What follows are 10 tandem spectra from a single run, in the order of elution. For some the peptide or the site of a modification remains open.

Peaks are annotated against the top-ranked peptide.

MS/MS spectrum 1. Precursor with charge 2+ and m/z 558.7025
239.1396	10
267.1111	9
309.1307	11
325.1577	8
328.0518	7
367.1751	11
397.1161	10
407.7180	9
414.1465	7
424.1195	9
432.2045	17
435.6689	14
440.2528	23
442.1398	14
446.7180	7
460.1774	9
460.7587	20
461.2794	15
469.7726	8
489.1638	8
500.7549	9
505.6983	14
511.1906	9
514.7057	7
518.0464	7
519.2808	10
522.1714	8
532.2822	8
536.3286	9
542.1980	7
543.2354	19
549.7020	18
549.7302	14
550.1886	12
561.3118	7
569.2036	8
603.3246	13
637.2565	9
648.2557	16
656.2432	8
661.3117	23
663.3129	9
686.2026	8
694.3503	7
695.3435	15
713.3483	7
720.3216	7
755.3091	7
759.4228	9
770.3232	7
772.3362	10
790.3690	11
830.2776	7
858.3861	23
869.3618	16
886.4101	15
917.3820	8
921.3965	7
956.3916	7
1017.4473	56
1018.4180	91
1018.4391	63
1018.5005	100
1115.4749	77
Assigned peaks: y3 432.20, y4-NH3 543.24, precursor-H2O²⁺ 549.70, precursor-NH3²⁺ 550.19, y5 661.31, y6-NH3 772.34, y7-H3PO4 858.39
Sequence: C[Carbamidomethyl]S[Phospho]QTQC[Carbamidomethyl]PR (prob. 90%)

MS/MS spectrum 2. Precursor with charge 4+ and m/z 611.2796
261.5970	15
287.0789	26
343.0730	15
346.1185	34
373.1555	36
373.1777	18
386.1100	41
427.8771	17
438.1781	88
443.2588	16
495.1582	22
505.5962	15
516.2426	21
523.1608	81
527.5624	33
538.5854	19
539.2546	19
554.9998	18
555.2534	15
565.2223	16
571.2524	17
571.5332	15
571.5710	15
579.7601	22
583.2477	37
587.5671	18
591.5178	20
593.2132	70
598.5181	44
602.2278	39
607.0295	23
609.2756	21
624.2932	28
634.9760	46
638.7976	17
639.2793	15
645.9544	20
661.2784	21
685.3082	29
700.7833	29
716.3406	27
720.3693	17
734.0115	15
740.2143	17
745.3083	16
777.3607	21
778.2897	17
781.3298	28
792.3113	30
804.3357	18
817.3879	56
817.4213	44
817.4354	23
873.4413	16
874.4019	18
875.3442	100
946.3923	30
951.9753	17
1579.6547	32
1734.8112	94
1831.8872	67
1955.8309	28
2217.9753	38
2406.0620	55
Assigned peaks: int(AY[Phospho]A) 386.11, y4 443.26, b4-NH3 523.16, y19⁴⁺ 555.00, y19⁴⁺+i 555.25, b5-H2O 593.21, precursor-NH3⁴⁺ 607.03, int(PHPNY) 609.28, y17³⁺ 634.98, y12²⁺ 716.34, y6 720.37, b7-NH3 792.31, b14-H2O²⁺ 804.34, y14²⁺ 817.39, y7 817.42, y17²⁺ 951.98, y15 1734.81, y16 1831.89
Sequence: QPAY[Phospho]APTTTDHQPHPNYPAQK (prob. 90%)

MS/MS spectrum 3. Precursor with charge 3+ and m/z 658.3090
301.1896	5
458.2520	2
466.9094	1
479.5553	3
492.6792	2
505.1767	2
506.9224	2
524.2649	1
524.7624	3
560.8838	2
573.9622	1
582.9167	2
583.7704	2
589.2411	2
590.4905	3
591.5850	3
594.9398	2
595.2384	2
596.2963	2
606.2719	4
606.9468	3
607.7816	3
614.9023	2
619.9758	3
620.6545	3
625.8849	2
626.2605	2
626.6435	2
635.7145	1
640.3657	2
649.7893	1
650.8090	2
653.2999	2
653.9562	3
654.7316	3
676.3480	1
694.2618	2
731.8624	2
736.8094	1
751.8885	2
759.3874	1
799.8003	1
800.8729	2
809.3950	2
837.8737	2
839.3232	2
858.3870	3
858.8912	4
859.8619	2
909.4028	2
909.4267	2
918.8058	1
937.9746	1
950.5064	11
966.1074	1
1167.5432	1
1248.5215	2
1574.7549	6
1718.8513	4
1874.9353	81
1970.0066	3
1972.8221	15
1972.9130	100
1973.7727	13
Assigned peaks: y3 301.19, b12-H3PO4²⁺ 583.77, b11²⁺ 589.24, y12²⁺ 607.78, y15-H3PO4²⁺ 751.89, y15²⁺ 800.87, y16-H3PO4²⁺ 809.40, y16²⁺ 858.39, y16²⁺+i 858.89, y10 950.51, b16-H3PO4 1574.75, y17-H3PO4 1718.85, precursor 1972.91
Sequence: GVTDTREPS[Phospho]PGSHSALPGK (prob. 80%) or GVTDT[Phospho]REPSPGSHSALPGK (prob. 5%)

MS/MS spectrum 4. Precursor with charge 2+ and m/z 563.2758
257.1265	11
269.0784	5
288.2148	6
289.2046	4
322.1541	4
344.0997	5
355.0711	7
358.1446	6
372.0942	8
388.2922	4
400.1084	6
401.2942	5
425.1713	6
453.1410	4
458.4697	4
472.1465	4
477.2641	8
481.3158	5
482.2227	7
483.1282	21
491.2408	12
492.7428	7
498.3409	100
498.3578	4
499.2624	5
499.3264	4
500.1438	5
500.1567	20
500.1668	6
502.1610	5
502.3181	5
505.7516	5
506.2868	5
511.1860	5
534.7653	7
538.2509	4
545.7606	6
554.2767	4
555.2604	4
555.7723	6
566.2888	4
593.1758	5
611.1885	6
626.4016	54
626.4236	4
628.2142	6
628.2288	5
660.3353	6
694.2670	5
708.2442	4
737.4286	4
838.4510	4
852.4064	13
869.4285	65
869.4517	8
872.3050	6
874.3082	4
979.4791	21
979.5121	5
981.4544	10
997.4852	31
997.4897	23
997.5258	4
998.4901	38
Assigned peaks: b3 257.13, int(QY[Phospho]-CO) 344.10, int(QY[Phospho]) 372.09, y3 401.29, y4-NH3 481.32, b4-NH3 483.13, y4 498.34, b4 500.16, y8²⁺ 534.77, precursor-H2O²⁺ 554.28, b5-NH3 611.19, y5 626.40, b5 628.21, b6-NH3 708.24, y6-NH3 852.41, y6 869.43, y7 997.49, y7+i 998.49
Sequence: GAQY[Phospho]QPILR (prob. 99%)

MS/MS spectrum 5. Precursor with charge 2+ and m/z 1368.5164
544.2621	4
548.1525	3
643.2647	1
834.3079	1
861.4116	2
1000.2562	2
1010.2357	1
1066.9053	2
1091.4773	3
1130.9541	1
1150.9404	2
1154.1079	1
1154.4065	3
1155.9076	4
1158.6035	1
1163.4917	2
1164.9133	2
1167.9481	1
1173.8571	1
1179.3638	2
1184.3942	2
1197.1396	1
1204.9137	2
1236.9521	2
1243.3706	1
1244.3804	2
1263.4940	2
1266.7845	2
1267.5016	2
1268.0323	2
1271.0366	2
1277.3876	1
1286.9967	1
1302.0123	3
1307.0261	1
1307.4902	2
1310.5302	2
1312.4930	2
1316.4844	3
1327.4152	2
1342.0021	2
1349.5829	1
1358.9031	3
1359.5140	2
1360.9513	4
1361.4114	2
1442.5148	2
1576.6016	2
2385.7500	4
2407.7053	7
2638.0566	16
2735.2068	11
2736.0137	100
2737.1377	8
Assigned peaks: b5 544.26, y9 1000.26, b10 1091.48, b22²⁺ 1236.95, y11 1243.37, y11+i 1244.38, b24-NH3²⁺ 1307.49, precursor-H2O²⁺ 1359.51, precursor 2736.01
Sequence: DLSEVSETTESTDVKDS[Phospho]SEAS[Phospho]DSAS (prob. 10%) or DLSEVSETTESTDVKDSS[Phospho]EAS[Phospho]DSAS (prob. 10%) or DLSEVSETTESTDVKDS[Phospho]S[Phospho]EASDSAS (prob. 5%) or DLSEVSETTESTDVKDS[Phospho]SEASDSAS[Phospho] (prob. 5%)

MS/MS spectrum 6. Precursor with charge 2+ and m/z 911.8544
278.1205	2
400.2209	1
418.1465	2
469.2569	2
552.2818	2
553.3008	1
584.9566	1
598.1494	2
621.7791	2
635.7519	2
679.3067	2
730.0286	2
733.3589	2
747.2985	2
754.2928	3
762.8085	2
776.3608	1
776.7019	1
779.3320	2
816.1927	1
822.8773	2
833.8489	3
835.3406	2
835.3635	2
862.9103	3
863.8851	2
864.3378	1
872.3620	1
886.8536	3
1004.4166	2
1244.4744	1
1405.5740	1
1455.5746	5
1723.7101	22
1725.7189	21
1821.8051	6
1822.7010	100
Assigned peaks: b3 418.15, b12 1405.57, precursor 1822.70
Sequence: IHS[Phospho]DC[Carbamidomethyl]AANQQVTY[Phospho]R (prob. 30%) or IHSDC[Carbamidomethyl]AANQQVT[Phospho]Y[Phospho]R (prob. 15%) or IHS[Phospho]DC[Carbamidomethyl]AANQQVT[Phospho]YR (prob. 10%)

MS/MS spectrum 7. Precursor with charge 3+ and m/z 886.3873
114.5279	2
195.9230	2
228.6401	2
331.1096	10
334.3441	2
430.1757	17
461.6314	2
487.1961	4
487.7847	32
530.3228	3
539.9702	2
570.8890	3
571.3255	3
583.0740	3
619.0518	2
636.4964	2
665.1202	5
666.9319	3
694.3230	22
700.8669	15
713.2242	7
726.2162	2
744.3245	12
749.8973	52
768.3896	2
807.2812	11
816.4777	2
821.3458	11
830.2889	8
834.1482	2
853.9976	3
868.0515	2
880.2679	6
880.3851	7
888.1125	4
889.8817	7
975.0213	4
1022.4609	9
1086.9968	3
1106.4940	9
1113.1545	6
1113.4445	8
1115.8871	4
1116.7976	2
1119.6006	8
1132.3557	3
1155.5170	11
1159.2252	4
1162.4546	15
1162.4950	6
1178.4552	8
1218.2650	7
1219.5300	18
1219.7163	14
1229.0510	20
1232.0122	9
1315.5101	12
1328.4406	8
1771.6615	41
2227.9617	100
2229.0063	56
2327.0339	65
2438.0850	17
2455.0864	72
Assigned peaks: b2 331.11, b3 430.18, b4 487.20, y9²⁺ 487.78, y13²⁺ 700.87, precursor-H2O³⁺ 880.39, y21-NH3²⁺ 1155.52, y22-NH3²⁺ 1219.53, b11 1328.44, y20 2227.96, y21 2327.03, y22-NH3 2438.09, y22 2455.09
Sequence: [Acetyl]-C[Carbamidomethyl]QVGEDY[Phospho]GEPAPEEPPPAPRPSR (prob. 90%)

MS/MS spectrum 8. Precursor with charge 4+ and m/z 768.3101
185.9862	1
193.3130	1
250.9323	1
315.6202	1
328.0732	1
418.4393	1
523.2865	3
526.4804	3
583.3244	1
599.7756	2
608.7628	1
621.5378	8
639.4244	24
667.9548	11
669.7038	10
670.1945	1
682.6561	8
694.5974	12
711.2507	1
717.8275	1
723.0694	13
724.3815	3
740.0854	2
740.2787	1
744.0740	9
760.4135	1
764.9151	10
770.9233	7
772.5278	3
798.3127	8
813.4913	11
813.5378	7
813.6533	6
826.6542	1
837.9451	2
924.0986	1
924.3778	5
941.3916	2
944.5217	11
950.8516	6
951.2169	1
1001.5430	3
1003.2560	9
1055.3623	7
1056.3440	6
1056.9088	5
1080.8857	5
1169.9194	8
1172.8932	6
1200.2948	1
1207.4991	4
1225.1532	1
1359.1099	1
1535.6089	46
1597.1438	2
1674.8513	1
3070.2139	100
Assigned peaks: y10²⁺ 523.29, y6 639.42, y8 813.49, y9 944.52, b17-NH3²⁺ 1055.36, b19²⁺ 1172.89, precursor²⁺ 1535.61, precursor 3070.21
Sequence: GRLDSSEMDHS[Phospho]ENEDY[Phospho]TMSSPLPGKK (prob. 10%) or GRLDS[Phospho]SEMDHS[Phospho]ENEDYTMSSPLPGKK (prob. 10%) or GRLDSS[Phospho]EMDHS[Phospho]ENEDYTMSSPLPGKK (prob. 10%) or GRLDSS[Phospho]EMDHSENEDY[Phospho]TMSSPLPGKK (prob. 5%)

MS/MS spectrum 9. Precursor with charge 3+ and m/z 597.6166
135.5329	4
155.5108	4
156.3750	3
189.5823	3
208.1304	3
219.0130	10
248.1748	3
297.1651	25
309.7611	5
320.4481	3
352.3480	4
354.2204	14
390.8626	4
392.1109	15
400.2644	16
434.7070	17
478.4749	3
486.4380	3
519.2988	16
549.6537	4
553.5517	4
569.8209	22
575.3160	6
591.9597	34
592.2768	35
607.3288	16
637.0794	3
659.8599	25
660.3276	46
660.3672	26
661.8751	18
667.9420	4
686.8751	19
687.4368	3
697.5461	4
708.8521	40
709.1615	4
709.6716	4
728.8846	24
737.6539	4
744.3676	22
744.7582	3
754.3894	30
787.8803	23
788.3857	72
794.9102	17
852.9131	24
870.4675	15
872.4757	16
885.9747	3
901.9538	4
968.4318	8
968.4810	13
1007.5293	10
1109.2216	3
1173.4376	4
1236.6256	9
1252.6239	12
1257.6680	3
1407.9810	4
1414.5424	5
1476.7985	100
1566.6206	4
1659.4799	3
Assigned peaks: y12-H3PO4²⁺ 659.86, y11²⁺ 660.33, y12-H3PO4²⁺+i 660.37, y12²⁺ 708.85, y13²⁺ 744.37, y14²⁺ 787.88, y8-H3PO4 870.47, y8 968.43, y9-H3PO4 1007.53, y14-H3PO4 1476.80
Sequence: SESAPTLHPYS[Phospho]PLSPK (prob. 60%) or SESAPTLHPYSPLS[Phospho]PK (prob. 25%)

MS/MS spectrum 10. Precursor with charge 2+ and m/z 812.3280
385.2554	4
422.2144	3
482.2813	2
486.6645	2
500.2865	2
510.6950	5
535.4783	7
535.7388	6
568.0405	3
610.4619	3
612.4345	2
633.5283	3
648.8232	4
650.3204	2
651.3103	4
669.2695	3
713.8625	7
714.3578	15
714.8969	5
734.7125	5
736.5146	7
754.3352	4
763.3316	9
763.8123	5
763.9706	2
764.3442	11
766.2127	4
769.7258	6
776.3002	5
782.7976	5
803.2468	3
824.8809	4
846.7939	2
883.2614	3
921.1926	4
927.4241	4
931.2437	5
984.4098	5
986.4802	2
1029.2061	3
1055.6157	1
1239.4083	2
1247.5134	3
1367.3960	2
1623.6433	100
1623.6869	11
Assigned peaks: y3 385.26, y4-H2O 482.28, y4 500.29, precursor-H3PO4²⁺ 763.33, y8 986.48, b9 1239.41, precursor 1623.64
Sequence: RFS[Phospho]S[Phospho]EDLEDPLR (prob. 90%)

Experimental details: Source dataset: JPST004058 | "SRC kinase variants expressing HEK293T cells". The sample is from Homo sapiens. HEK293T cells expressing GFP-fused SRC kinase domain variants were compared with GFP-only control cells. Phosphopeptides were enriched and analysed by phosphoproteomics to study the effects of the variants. Protease: trypsin.